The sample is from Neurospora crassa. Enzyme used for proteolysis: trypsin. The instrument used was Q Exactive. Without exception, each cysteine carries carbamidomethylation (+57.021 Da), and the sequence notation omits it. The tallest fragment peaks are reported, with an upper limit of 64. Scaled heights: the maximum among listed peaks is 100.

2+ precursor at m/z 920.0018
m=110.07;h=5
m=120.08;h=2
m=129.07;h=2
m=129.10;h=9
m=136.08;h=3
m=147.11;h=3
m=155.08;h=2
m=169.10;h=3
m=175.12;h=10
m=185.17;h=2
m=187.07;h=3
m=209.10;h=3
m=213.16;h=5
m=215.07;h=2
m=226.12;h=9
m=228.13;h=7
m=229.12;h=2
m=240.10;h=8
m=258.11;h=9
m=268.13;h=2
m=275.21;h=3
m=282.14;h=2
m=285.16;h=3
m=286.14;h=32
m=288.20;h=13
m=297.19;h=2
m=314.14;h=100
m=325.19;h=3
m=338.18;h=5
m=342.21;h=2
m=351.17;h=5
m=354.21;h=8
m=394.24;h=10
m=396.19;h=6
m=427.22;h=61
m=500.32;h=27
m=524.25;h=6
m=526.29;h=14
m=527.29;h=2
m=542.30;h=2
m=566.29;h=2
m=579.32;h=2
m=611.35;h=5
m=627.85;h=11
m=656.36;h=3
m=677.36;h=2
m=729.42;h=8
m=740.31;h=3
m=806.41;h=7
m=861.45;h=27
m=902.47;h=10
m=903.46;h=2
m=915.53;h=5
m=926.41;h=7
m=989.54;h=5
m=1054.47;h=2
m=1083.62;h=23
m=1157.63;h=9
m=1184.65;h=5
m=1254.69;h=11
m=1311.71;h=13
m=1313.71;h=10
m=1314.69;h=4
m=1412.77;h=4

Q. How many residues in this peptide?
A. 17 amino acid residues.

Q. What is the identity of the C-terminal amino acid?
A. K, that is, lysine.

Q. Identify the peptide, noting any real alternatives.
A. (ac)-GDVLVETPASVTQPQKK
Chance of being right: 99%

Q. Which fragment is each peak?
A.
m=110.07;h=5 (unknown)
m=120.08;h=2 (unknown)
m=129.07;h=2 (unknown)
m=129.10;h=9 (y1-H2O)
m=136.08;h=3 (unknown)
m=147.11;h=3 (y1)
m=155.08;h=2 (unknown)
m=169.10;h=3 (int(PA))
m=175.12;h=10 (unknown)
m=185.17;h=2 (int(VL-CO))
m=187.07;h=3 (a2)
m=209.10;h=3 (unknown)
m=213.16;h=5 (int(VL))
m=215.07;h=2 (b2)
m=226.12;h=9 (int(QP))
m=228.13;h=7 (unknown)
m=229.12;h=2 (int(VE))
m=240.10;h=8 (unknown)
m=258.11;h=9 (unknown)
m=268.13;h=2 (unknown)
m=275.21;h=3 (y2)
m=282.14;h=2 (unknown)
m=285.16;h=3 (unknown)
m=286.14;h=32 (a3)
m=288.20;h=13 (unknown)
m=297.19;h=2 (unknown)
m=314.14;h=100 (b3)
m=325.19;h=3 (unknown)
m=338.18;h=5 (unknown)
m=342.21;h=2 (unknown)
m=351.17;h=5 (unknown)
m=354.21;h=8 (int(PQK))
m=394.24;h=10 (unknown)
m=396.19;h=6 (unknown)
m=427.22;h=61 (b4)
m=500.32;h=27 (y4)
m=524.25;h=6 (unknown)
m=526.29;h=14 (b5)
m=527.29;h=2 (unknown)
m=542.30;h=2 (y10 2+)
m=566.29;h=2 (unknown)
m=579.32;h=2 (unknown)
m=611.35;h=5 (y5-NH3)
m=627.85;h=11 (unknown)
m=656.36;h=3 (unknown)
m=677.36;h=2 (unknown)
m=729.42;h=8 (y6)
m=740.31;h=3 (unknown)
m=806.41;h=7 (unknown)
m=861.45;h=27 (unknown)
m=902.47;h=10 (unknown)
m=903.46;h=2 (unknown)
m=915.53;h=5 (y8)
m=926.41;h=7 (unknown)
m=989.54;h=5 (unknown)
m=1054.47;h=2 (unknown)
m=1083.62;h=23 (y10)
m=1157.63;h=9 (unknown)
m=1184.65;h=5 (y11)
m=1254.69;h=11 (unknown)
m=1311.71;h=13 (unknown)
m=1313.71;h=10 (y12)
m=1314.69;h=4 (unknown)
m=1412.77;h=4 (y13)

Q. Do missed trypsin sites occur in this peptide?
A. missed=1; after K16.